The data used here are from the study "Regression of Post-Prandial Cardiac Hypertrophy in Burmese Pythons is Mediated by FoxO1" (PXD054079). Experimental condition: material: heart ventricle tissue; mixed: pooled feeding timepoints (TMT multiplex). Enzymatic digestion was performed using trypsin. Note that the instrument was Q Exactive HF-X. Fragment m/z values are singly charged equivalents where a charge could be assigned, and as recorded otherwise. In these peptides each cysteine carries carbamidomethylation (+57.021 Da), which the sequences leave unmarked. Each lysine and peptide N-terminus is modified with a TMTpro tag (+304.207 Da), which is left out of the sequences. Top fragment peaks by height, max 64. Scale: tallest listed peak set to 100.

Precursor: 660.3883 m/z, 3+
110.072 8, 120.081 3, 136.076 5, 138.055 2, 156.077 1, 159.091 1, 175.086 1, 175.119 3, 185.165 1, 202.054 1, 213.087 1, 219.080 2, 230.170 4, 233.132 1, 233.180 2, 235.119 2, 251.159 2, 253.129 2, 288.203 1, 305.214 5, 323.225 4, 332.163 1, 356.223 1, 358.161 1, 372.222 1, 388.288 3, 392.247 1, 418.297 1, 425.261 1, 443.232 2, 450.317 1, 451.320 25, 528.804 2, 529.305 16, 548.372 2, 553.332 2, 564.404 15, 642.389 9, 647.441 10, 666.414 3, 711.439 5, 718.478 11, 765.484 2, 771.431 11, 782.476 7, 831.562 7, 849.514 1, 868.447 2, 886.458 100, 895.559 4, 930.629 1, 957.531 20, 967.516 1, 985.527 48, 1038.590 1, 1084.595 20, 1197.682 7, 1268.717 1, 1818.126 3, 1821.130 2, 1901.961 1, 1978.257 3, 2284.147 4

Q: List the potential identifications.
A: SHLEDVVLAM[+15.9949]LK - very high

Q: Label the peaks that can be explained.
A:
m/z 110.072: H immonium
m/z 219.080: internal AM[+15.9949]
m/z 305.214: tag ion
m/z 332.163: internal LAM[+15.9949]
m/z 356.223: y3(2+)
m/z 358.161: internal LED
m/z 392.247: b1
m/z 451.320: y1
m/z 529.305: b2
m/z 564.404: y2
m/z 642.389: b3
m/z 647.441: y3-CH4SO
m/z 711.439: y3
m/z 718.478: y4-CH4SO
m/z 771.431: b4
m/z 782.476: y4
m/z 831.562: y5-CH4SO
m/z 868.447: b5-H2O
m/z 886.458: b5
m/z 895.559: y5
m/z 930.629: y6-CH4SO
m/z 957.531: a6
m/z 967.516: b6-H2O
m/z 985.527: b6
m/z 1084.595: b7
m/z 1197.682: b8
m/z 1268.717: b9

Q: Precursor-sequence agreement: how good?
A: The theoretical value, m/z 660.3879, yields a relative error of +0.6 ppm.

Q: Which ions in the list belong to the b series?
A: b1, b2, b3, b4, b5, b6, b7, b8 and b9.

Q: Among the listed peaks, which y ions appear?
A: y1, y2, y3, y4 and y5.